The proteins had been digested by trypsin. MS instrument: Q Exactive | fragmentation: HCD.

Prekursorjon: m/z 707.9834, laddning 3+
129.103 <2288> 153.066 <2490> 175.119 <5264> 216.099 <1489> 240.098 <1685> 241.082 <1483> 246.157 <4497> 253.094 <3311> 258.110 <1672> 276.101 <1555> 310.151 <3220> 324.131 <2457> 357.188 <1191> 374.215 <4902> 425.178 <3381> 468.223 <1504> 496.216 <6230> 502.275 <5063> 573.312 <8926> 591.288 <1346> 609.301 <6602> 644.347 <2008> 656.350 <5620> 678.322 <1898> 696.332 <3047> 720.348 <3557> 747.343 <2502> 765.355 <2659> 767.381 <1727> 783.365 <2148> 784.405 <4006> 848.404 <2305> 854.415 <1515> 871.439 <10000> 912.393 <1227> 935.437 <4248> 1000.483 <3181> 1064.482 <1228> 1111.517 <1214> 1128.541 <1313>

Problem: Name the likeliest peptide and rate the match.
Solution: TAHDALSSM(ox)QESQM(ox)AQQAR
Chance of being right: 0.99

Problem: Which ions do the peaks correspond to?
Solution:
m/z 175.119: y1
m/z 246.157: y2
m/z 374.215: y3
m/z 502.275: y4
m/z 573.312: y5
m/z 720.348: y6
m/z 848.404: y7
m/z 935.437: y8
m/z 468.223: y8++
m/z 1064.482: y9
m/z 310.151: b3
m/z 425.178: b4
m/z 496.216: b5
m/z 609.301: b6
m/z 696.332: b7
m/z 783.365: b8
m/z 357.188: y3-NH3
m/z 656.350: y6-CH4SO
m/z 784.405: y7-CH4SO
m/z 871.439: y8-CH4SO
m/z 1000.483: y9-CH4SO
m/z 1128.541: y10-CH4SO
m/z 591.288: b6-H2O
m/z 678.322: b7-H2O
m/z 765.355: b8-H2O
m/z 912.393: b9-H2O
m/z 216.099: internal SQ
m/z 240.098: internal QE-H2O
m/z 253.094: internal HD
m/z 258.110: internal QE
m/z 276.101: internal M(ox)Q
m/z 324.131: internal AHD

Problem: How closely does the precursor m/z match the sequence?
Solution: The calculated m/z comes out at 707.9811, for an error of +3.2 ppm.

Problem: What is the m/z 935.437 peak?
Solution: The annotation at m/z 935.437 is y8, which stands for the last 8 residues (SQMAQQAR), charge 1+.

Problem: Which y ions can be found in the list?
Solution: y1, y2, y3, y4, y5, y6, y7, y8 and y9.